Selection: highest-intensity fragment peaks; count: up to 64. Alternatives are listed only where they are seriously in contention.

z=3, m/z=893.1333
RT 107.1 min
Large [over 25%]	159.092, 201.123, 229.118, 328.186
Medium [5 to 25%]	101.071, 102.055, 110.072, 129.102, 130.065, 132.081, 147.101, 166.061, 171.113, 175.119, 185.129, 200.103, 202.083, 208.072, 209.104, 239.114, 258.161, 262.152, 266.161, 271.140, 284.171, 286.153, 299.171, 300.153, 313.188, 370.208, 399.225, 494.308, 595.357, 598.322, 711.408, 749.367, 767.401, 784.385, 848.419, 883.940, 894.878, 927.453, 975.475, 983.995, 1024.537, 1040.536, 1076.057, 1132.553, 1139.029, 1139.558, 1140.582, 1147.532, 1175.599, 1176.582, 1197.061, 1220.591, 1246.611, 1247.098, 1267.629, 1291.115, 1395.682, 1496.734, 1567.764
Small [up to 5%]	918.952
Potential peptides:
* VEVAQALLSAGAATGAQDKEGDTPLHK: 0.99
Mods: none | Molecular formula: C114H189N33O41 | Explained intensity: 61% | Bonds covered: 19 of 26 | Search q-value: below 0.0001 | Source protein: Uncharacterized protein (CHLRE_17g735350v5, A0A2K3CRC2) | Neutral mass: 2676.378 Da | Order not shown by the fragments: V1-E2, G11-A12, G15-A16, K19-E20, G21-D22, P24-L25, H26-K27
Peak labels: Imm-Q = 101.071, Imm-E = 102.055, Imm-H = 110.072, y1-H2O = 129.102, int. VA = 171.113, int. AL = 185.129, int. AQ = 200.103, a2 = 201.123, b2 = 229.118, y2-H2O = 266.161, int. AQA = 271.140, y2 = 284.171, int. VAQ = 299.171, int. EVA = 300.153, int. QAL = 313.188, b3 = 328.186, int. VAQA = 370.208, b4 = 399.225, y4 = 494.308, y5 = 595.357, b6 = 598.322, b7 = 711.408, y7 = 767.401, y15^2 = 784.385, y17^2 = 848.419, y18^2 = 883.940, y19^2 = 927.453, y20-NH3^2 = 975.475, y20^2 = 983.995, y9 = 1024.537, y21^2 = 1040.536, y22^2 = 1076.057, b24-NH3^2 = 1132.553, y10 = 1139.558, y24^2 = 1175.599, y11 = 1267.629, y13 = 1395.682, y14 = 1496.734, y15 = 1567.764

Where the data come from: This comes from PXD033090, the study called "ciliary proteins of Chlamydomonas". Organism of origin: Chlamydomonas reinhardtii. Sample details: strain: 21gr (CC-1690, mt+); genotype: wild type; material: cilia. Digest: trypsin. The mass spectrometer used was Q Exactive HF, with HCD as the fragmentation method.